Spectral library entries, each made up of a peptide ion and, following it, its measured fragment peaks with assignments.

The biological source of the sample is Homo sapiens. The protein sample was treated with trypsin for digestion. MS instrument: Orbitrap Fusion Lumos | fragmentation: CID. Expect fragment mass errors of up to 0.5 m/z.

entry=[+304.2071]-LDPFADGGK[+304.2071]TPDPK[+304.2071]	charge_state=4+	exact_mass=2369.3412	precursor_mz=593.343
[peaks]
m/z 274.73 intensiteit 26 "y2++"
m/z 380.53 intensiteit 63
m/z 380.67 intensiteit 68 "y4++"
m/z 381.20 intensiteit 33
m/z 389.07 intensiteit 12
m/z 424.60 intensiteit 16
m/z 431.13 intensiteit 25
m/z 451.20 intensiteit 37 "y1"
m/z 469.80 intensiteit 13
m/z 470.13 intensiteit 15
m/z 497.93 intensiteit 13
m/z 503.73 intensiteit 43
m/z 504.07 intensiteit 42
m/z 504.33 intensiteit 10
m/z 504.67 intensiteit 12
m/z 522.80 intensiteit 15
m/z 523.33 intensiteit 11
m/z 531.47 intensiteit 22
m/z 531.67 intensiteit 35
m/z 531.93 intensiteit 30
m/z 532.27 intensiteit 12
m/z 537.47 intensiteit 80
m/z 537.73 intensiteit 100
m/z 537.93 intensiteit 95
m/z 538.33 intensiteit 19
m/z 539.13 intensiteit 22
m/z 539.27 intensiteit 18
m/z 548.20 intensiteit 45 "y2"
m/z 549.13 intensiteit 11 "y2 13C"
m/z 549.47 intensiteit 12
m/z 550.13 intensiteit 12
m/z 564.20 intensiteit 16
m/z 580.27 intensiteit 15
m/z 581.87 intensiteit 12
m/z 584.20 intensiteit 19
m/z 584.60 intensiteit 35
m/z 602.73 intensiteit 12
m/z 605.67 intensiteit 10
m/z 606.27 intensiteit 11
m/z 616.27 intensiteit 14
m/z 635.27 intensiteit 10
m/z 641.20 intensiteit 12
m/z 663.33 intensiteit 12 "y3"
m/z 675.73 intensiteit 11 "y7++"
m/z 720.07 intensiteit 18
m/z 720.60 intensiteit 13
m/z 748.20 intensiteit 14
m/z 748.40 intensiteit 33
m/z 748.67 intensiteit 22
m/z 748.93 intensiteit 19
m/z 749.33 intensiteit 12
m/z 755.40 intensiteit 18 "b9++"
m/z 755.80 intensiteit 16
m/z 760.27 intensiteit 96 "y4"
m/z 761.27 intensiteit 35 "y4 13C"
m/z 762.13 intensiteit 19
m/z 796.73 intensiteit 18
m/z 797.33 intensiteit 16
m/z 805.87 intensiteit 54
m/z 806.33 intensiteit 62 "b10++"
m/z 806.67 intensiteit 25
m/z 806.87 intensiteit 18
m/z 859.20 intensiteit 17
m/z 963.40 intensiteit 10 "b6"
Confidence: firm, 99%

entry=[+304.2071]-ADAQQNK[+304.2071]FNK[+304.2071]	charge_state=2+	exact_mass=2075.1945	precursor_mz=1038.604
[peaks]
m/z 451.13 intensiteit 16 "y1"
m/z 451.27 intensiteit 14
m/z 491.13 intensiteit 50 "b2"
m/z 565.20 intensiteit 18 "y2"
m/z 685.27 intensiteit 11
m/z 690.27 intensiteit 17 "b4"
m/z 712.33 intensiteit 35 "y3"
m/z 756.13 intensiteit 10
m/z 784.40 intensiteit 15
m/z 792.80 intensiteit 12
m/z 793.13 intensiteit 32
m/z 793.40 intensiteit 100 "y8++"
m/z 793.80 intensiteit 19
m/z 813.27 intensiteit 10 "b9++"
m/z 818.27 intensiteit 13 "b5"
m/z 850.93 intensiteit 14
m/z 851.13 intensiteit 15 "y9++"
m/z 851.33 intensiteit 13
m/z 886.27 intensiteit 51
m/z 886.53 intensiteit 13
m/z 923.80 intensiteit 15
m/z 932.27 intensiteit 11 "b6"
m/z 958.73 intensiteit 12
m/z 1007.80 intensiteit 12
m/z 1029.47 intensiteit 27
m/z 1029.93 intensiteit 77 "parent-H2O++"
m/z 1102.93 intensiteit 12
m/z 1144.47 intensiteit 24 "y4"
m/z 1258.67 intensiteit 20 "y5"
m/z 1364.60 intensiteit 38 "b7"
m/z 1365.53 intensiteit 11 "b7 13C"
m/z 1377.33 intensiteit 17
m/z 1386.67 intensiteit 14 "y6"
m/z 1386.93 intensiteit 18
m/z 1428.60 intensiteit 11
m/z 1511.67 intensiteit 34 "b8"
m/z 1514.80 intensiteit 19 "y7"
m/z 1568.73 intensiteit 15 "y8-NH3"
m/z 1585.67 intensiteit 96 "y8"
m/z 1586.67 intensiteit 18 "y8 13C"
m/z 1586.80 intensiteit 18
m/z 1625.73 intensiteit 59 "b9"
m/z 1627.47 intensiteit 11
m/z 1643.73 intensiteit 10
m/z 1700.73 intensiteit 15 "y9"
m/z 1771.73 intensiteit 12
m/z 1843.87 intensiteit 10
m/z 1846.87 intensiteit 30
m/z 1897.93 intensiteit 10
m/z 1900.80 intensiteit 19
m/z 1901.87 intensiteit 10
m/z 1902.00 intensiteit 10
m/z 1903.80 intensiteit 15
m/z 1905.00 intensiteit 12
m/z 1914.87 intensiteit 39
m/z 1915.87 intensiteit 45
m/z 1917.87 intensiteit 51
m/z 1918.87 intensiteit 91
m/z 1919.87 intensiteit 58
m/z 1920.07 intensiteit 25
m/z 1920.87 intensiteit 58
m/z 1921.27 intensiteit 11
m/z 1921.53 intensiteit 22
m/z 1921.87 intensiteit 52
Confidence: firm, 99%

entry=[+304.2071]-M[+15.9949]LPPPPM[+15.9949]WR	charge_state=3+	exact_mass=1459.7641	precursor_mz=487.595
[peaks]
m/z 226.47 intensiteit 3
m/z 268.93 intensiteit 3
m/z 283.13 intensiteit 10 "b2++"
m/z 283.60 intensiteit 2
m/z 317.60 intensiteit 7
m/z 321.13 intensiteit 5
m/z 322.13 intensiteit 4
m/z 323.13 intensiteit 5
m/z 331.00 intensiteit 4
m/z 331.53 intensiteit 55 "b3++"
m/z 332.00 intensiteit 16
m/z 351.53 intensiteit 2 "y5++"
m/z 351.93 intensiteit 3
m/z 366.07 intensiteit 4
m/z 366.20 intensiteit 5
m/z 380.07 intensiteit 18 "b4++"
m/z 380.60 intensiteit 5
m/z 388.13 intensiteit 3
m/z 391.93 intensiteit 3
m/z 400.07 intensiteit 7 "y6++"
m/z 400.60 intensiteit 5
m/z 423.80 intensiteit 3
m/z 429.60 intensiteit 3
m/z 445.07 intensiteit 6
m/z 448.07 intensiteit 4
m/z 448.53 intensiteit 100 "y7++"
m/z 449.07 intensiteit 48
m/z 451.07 intensiteit 4
m/z 451.20 intensiteit 5
m/z 452.07 intensiteit 17 "b1"
m/z 463.13 intensiteit 3
m/z 465.93 intensiteit 2
m/z 468.60 intensiteit 4
m/z 468.87 intensiteit 4
m/z 469.13 intensiteit 4
m/z 469.40 intensiteit 3
m/z 469.53 intensiteit 3
m/z 473.00 intensiteit 3
m/z 473.20 intensiteit 2
m/z 477.80 intensiteit 3
m/z 478.13 intensiteit 5
m/z 478.53 intensiteit 13
m/z 478.73 intensiteit 9
m/z 481.13 intensiteit 3
m/z 505.00 intensiteit 4
m/z 505.20 intensiteit 3 "y8++"
m/z 522.20 intensiteit 4
m/z 531.27 intensiteit 3
m/z 564.13 intensiteit 6
m/z 565.13 intensiteit 85 "b2"
m/z 566.13 intensiteit 17 "b2 13C"
m/z 584.20 intensiteit 4
m/z 605.13 intensiteit 9 "y4"
m/z 606.27 intensiteit 2 "y4 13C"
m/z 652.67 intensiteit 3
m/z 653.20 intensiteit 3
m/z 702.07 intensiteit 23
m/z 702.27 intensiteit 25 "y5"
m/z 702.87 intensiteit 4
m/z 703.20 intensiteit 8
m/z 703.47 intensiteit 4
m/z 799.20 intensiteit 32 "y6"
m/z 800.20 intensiteit 14 "y6 13C"
m/z 896.27 intensiteit 6 "y7"
Confidence: good, 90%

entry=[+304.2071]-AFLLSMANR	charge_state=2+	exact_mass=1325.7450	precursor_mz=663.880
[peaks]
m/z 322.93 intensiteit 11
m/z 348.20 intensiteit 22
m/z 376.20 intensiteit 42 "b1"
m/z 409.53 intensiteit 16
m/z 475.13 intensiteit 20
m/z 491.07 intensiteit 12 "y4"
m/z 523.20 intensiteit 28 "b2"
m/z 548.13 intensiteit 17
m/z 549.20 intensiteit 12
m/z 566.67 intensiteit 12
m/z 578.00 intensiteit 23 "y5"
m/z 589.67 intensiteit 15
m/z 598.53 intensiteit 34
m/z 598.93 intensiteit 11
m/z 603.47 intensiteit 18
m/z 604.33 intensiteit 12
m/z 615.13 intensiteit 11
m/z 620.20 intensiteit 13
m/z 629.00 intensiteit 11
m/z 630.40 intensiteit 16
m/z 630.87 intensiteit 14
m/z 636.20 intensiteit 33 "b3"
m/z 642.07 intensiteit 15
m/z 645.73 intensiteit 17
m/z 646.00 intensiteit 28
m/z 646.60 intensiteit 15
m/z 647.00 intensiteit 20
m/z 648.00 intensiteit 12
m/z 651.53 intensiteit 14
m/z 654.73 intensiteit 50
m/z 655.00 intensiteit 56
m/z 655.20 intensiteit 65 "parent-H2O++"
m/z 657.87 intensiteit 13
m/z 675.80 intensiteit 14
m/z 691.00 intensiteit 21
m/z 691.20 intensiteit 19 "y6"
m/z 712.13 intensiteit 16
m/z 712.67 intensiteit 13
m/z 749.33 intensiteit 41 "b4"
m/z 804.27 intensiteit 31 "y7"
m/z 818.27 intensiteit 18 "b5-H2O"
m/z 836.40 intensiteit 17 "b5"
m/z 859.27 intensiteit 13
m/z 897.20 intensiteit 11
m/z 949.27 intensiteit 12
m/z 949.53 intensiteit 11
m/z 951.33 intensiteit 58 "y8"
m/z 952.33 intensiteit 13 "y8 13C"
m/z 1022.33 intensiteit 13
m/z 1022.53 intensiteit 11
m/z 1038.27 intensiteit 24
m/z 1097.33 intensiteit 17
m/z 1152.47 intensiteit 21 "b8"
m/z 1165.33 intensiteit 28
m/z 1165.53 intensiteit 27
m/z 1166.40 intensiteit 45
m/z 1166.53 intensiteit 46
m/z 1167.40 intensiteit 54
m/z 1168.53 intensiteit 45
m/z 1169.47 intensiteit 68
m/z 1170.47 intensiteit 57
m/z 1171.40 intensiteit 100
m/z 1172.00 intensiteit 18
m/z 1172.40 intensiteit 88
Confidence: firm, 99%